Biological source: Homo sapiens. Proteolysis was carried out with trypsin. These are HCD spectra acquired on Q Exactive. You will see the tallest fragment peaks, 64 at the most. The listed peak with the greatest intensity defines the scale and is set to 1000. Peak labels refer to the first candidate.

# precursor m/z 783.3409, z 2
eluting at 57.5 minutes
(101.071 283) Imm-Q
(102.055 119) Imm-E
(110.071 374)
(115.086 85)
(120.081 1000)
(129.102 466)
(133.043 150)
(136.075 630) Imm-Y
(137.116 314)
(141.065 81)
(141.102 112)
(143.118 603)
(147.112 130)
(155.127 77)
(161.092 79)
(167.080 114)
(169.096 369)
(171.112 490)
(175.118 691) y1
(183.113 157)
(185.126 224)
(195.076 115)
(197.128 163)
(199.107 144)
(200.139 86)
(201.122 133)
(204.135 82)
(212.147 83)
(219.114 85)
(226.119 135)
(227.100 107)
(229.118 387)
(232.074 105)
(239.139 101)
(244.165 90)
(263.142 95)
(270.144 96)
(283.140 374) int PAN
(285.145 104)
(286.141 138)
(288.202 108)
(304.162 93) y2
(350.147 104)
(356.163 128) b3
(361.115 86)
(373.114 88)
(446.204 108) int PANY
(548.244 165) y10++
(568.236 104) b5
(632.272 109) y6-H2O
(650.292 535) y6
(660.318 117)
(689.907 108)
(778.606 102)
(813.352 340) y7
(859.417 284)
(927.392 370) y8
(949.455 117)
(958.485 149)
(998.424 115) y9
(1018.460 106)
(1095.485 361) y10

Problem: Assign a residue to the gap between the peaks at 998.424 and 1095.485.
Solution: Difference 97.061, in line with proline (P) (residue mass 97.053).

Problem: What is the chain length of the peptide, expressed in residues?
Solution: The peptide is 14 residues long.

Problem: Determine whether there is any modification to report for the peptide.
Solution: Yes. Reportable: cyclisation to pyroglutamate on the N-terminus.

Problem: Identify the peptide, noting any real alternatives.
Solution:
1. [Gln->pyro-Glu]-QMLDPANYGTGMER 0.99